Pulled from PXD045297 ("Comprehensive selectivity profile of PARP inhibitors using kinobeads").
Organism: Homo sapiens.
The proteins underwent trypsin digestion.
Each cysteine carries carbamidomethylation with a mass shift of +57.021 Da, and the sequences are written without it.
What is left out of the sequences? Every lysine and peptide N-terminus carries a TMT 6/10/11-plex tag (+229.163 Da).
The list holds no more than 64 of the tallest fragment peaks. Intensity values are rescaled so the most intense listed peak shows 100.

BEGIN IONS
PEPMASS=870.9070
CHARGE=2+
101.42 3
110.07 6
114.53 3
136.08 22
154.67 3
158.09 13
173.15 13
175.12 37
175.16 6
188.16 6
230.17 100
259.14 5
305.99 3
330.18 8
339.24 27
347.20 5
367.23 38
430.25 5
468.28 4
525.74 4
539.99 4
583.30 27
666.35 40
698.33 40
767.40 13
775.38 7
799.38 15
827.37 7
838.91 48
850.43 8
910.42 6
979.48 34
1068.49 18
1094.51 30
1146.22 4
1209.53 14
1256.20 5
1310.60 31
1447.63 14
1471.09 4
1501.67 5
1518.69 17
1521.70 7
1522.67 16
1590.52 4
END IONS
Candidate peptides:
1. HTDDEM[Oxidation]TGYVATR 99%
Matched intensity: 76%; Cleavages seen: 9 of 12; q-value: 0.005; Source protein: Mitogen-activated protein kinase 14 (MAPK14, Q16539); Location: 174-186
Ion assignments: 110.07 imm. H, 136.08 imm. Y, 158.09 y1-NH3, 175.12 y1, 230.17 tag ion, 259.14 y2-NH3, 330.18 y3-NH3, 339.24 a1, 347.20 y3, 367.23 b1, 468.28 b2, 583.30 b3, 666.35 y6, 698.33 b4, 767.40 y7, 799.38 a5, 827.37 b5, 838.91 parent-CH4SO^2, 850.43 y8-CH4SO, 979.48 y9-CH4SO, 1094.51 y10-CH4SO, 1209.53 y11-CH4SO, 1447.63 b11-H2O